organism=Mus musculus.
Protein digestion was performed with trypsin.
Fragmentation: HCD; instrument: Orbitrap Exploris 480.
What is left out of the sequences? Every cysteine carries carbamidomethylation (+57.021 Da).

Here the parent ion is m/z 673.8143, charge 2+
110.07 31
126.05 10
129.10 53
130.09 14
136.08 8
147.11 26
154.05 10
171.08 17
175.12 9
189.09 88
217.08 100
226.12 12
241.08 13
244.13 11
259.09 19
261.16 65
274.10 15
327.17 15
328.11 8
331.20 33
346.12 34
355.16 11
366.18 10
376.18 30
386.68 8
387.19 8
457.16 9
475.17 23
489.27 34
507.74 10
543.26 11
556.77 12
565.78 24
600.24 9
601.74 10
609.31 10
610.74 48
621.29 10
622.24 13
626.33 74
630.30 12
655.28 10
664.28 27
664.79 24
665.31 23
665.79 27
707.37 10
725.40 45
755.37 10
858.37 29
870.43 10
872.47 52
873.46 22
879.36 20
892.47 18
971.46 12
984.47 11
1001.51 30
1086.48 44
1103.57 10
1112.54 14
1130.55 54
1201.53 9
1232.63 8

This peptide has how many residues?
It has 11 residues.

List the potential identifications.
  SEEEFVHIN(deam)NK, 99%

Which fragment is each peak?
m/z 110.07: imm H
m/z 129.10: y_1-H2O
m/z 130.09: y_1-NH3
m/z 147.11: y_1
m/z 189.09: a_2
m/z 217.08: b_2
m/z 241.08: internal EE-H2O
m/z 244.13: y_2-NH3
m/z 259.09: internal EE
m/z 261.16: y_2
m/z 328.11: b_3-H2O
m/z 346.12: b_3
m/z 366.18: internal HIN(deam)
m/z 376.18: y_3
m/z 457.16: b_4-H2O
m/z 475.17: b_4
m/z 489.27: y_4
m/z 556.77: y_9-H2O^2
m/z 565.78: y_9^2
m/z 621.29: y_10-H2O^2
m/z 622.24: b_5
m/z 626.33: y_5
m/z 630.30: y_10^2
m/z 665.31: parent-NH3^2
m/z 725.40: y_6
m/z 858.37: b_7
m/z 872.47: y_7
m/z 971.46: b_8
m/z 984.47: y_8-NH3
m/z 1001.51: y_8
m/z 1086.48: b_9
m/z 1112.54: y_9-H2O
m/z 1130.55: y_9

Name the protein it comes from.
Lysine--tRNA ligase (Kars1, Q99MN1), residues 163 to 173.

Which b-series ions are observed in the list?
b2, b3, b4, b5, b7, b8 and b9.

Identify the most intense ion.
The annotation at m/z 217.08 is b_2, which stands for the first 2 residues (SE), charge 1+.

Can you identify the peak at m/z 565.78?
At m/z 565.78: y_9^2, corresponding to the last 9 residues (EEFVHINNK), charge 2+.